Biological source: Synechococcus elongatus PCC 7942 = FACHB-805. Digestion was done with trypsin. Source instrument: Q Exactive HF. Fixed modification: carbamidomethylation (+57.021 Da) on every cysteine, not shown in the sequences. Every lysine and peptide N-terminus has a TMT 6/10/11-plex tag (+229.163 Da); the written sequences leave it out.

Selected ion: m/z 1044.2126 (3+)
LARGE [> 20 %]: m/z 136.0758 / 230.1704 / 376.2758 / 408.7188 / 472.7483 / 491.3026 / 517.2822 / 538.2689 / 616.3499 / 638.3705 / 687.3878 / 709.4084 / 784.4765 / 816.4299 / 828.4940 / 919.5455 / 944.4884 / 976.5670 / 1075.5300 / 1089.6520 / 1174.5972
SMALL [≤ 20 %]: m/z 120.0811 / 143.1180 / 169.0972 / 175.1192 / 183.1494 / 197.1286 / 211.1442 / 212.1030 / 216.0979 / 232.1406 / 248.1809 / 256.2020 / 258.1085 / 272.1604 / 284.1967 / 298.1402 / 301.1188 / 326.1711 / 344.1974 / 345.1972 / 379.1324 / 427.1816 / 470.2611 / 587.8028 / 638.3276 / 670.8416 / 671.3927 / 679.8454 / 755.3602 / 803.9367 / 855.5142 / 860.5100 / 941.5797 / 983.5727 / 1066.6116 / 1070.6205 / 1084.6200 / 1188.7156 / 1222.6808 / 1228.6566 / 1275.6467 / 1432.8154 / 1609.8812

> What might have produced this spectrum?
ATDVAEQMVTTYGMSQVLGPLAFDK
Confidence: firm, 99%
Also possible: n/a

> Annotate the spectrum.
120.08 imm F; 136.08 imm Y; 183.15 int PL-CO; 211.14 int PL; 216.10 int SQ; 230.17 cleaved tag; 258.11 int EQ; 376.28 y1; 491.30 y2; 517.28 b3; 616.35 b4; 638.37 y3; 687.39 b5; 709.41 y4; 816.43 b6; 919.55 y6; 944.49 b7; 976.57 y7; 1075.53 b8; 1089.65 y8; 1174.60 b9; 1188.72 y9; 1275.65 b10

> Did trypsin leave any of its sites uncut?
Missed cleavages: none.

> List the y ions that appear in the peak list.
y1, y2, y3, y4, y6, y7, y8 and y9.